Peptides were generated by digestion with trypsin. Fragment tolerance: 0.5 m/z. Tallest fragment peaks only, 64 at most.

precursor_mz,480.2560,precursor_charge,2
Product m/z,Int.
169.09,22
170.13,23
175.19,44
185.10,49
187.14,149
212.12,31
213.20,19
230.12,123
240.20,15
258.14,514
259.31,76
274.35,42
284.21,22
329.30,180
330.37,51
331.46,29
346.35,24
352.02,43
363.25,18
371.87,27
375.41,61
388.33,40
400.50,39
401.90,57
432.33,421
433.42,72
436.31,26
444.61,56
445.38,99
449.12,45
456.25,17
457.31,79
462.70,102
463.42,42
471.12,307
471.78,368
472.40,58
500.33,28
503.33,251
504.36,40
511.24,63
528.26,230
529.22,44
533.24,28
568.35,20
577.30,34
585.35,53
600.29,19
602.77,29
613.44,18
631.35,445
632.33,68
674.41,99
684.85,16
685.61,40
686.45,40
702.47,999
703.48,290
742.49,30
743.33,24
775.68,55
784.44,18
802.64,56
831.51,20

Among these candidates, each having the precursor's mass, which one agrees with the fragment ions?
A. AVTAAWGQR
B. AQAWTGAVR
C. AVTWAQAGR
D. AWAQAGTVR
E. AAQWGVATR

D (AWAQAGTVR).

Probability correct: 99%
Fragment annotation:
175.19 y1
274.35 y2
375.41 y3
432.33 y4
503.33 y5
631.35 y6
702.47 y7
258.14 b2
329.30 b3
457.31 b4
528.26 b5
585.35 b6
686.45 b7
613.44 y6-H2O
240.20 b2-H2O
511.24 b5-NH3
230.12 a2
471.12 precursor-H2O^2
433.42 y4 M+1
504.36 y5 M+1
529.22 b5 M+1
632.33 y6 M+1
703.48 y7 M+1